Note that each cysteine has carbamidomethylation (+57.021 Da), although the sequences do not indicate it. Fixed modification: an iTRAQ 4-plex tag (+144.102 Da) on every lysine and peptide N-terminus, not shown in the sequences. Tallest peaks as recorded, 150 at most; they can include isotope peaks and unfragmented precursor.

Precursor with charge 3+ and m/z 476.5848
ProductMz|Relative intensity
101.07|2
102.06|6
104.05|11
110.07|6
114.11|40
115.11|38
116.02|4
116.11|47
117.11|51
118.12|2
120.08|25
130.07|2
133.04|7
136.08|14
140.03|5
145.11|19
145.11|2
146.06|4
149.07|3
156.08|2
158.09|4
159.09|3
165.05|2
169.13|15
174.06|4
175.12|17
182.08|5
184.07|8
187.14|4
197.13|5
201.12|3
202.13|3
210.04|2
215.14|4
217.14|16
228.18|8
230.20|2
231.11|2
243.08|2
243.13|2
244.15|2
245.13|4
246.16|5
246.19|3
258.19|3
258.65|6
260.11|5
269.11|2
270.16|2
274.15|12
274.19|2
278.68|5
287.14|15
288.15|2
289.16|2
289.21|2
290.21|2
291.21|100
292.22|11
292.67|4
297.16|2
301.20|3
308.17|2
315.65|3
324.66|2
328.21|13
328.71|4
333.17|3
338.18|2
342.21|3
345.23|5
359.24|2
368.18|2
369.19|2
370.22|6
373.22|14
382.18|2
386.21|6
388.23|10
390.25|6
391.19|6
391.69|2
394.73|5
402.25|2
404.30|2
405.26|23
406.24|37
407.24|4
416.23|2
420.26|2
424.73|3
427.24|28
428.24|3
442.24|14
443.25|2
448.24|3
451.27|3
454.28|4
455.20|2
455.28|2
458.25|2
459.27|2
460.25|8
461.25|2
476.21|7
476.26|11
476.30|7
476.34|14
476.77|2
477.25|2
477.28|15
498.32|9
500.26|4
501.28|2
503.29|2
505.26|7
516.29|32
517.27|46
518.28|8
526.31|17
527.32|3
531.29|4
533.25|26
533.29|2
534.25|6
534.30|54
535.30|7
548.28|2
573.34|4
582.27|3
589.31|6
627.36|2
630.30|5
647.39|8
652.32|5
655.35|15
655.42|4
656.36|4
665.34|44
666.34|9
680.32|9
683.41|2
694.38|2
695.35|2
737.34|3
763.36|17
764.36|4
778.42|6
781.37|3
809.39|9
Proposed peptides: {"EVCFTIENK": "99%"}
Formula: C57[13C]6H102N14[15N]2O19S
Theoretical neutral mass: 1426.7370 Da
Bonds covered: 8 of 8
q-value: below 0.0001
Source protein: Staphylococcal nuclease domain-containing protein 1 (Snd1, Q78PY7)
Species: Mus musculus
Residues the ladder does not order: none
What each peak is:
imm(E): 102.06
reporter ion: 114.11
reporter ion: 115.11
reporter ion: 116.11
reporter ion: 117.11
reporter ion iso1: 118.12
imm(F): 120.08
imm(C(cam)): 133.04
tag ion: 145.11
internal TI-CO: 187.14
internal TI-H2O: 197.13
internal TI: 215.14
internal IE: 243.13
a1+: 246.16
y3-H2O++: 258.65
internal VC: 260.11
b1+: 274.15
y1-NH3+: 274.19
y1+: 291.21
y1+ iso1: 292.22
a2+: 345.23
b2+: 373.22
y2-NH3+: 388.23
y2+: 405.26
a3+: 505.26
y3-H2O+: 516.29
y3-NH3+: 517.27
y3-NH3+ iso1: 518.28
b3+: 533.25
b3+ iso1: 534.25
y3+: 534.30
y3+ iso1: 535.30
y4+: 647.39
a4+: 652.32
b4+: 680.32
b5-H2O+: 763.36
b5-H2O+ iso1: 764.36
b5+: 781.37

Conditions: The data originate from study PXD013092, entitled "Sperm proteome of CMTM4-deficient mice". The sample was prepared from Mus musculus. Recorded for this sample: material: sperm; itraq mix: Cmtm4 knockout and wild type. Proteins were proteolysed with trypsin. Data were collected on Q Exactive.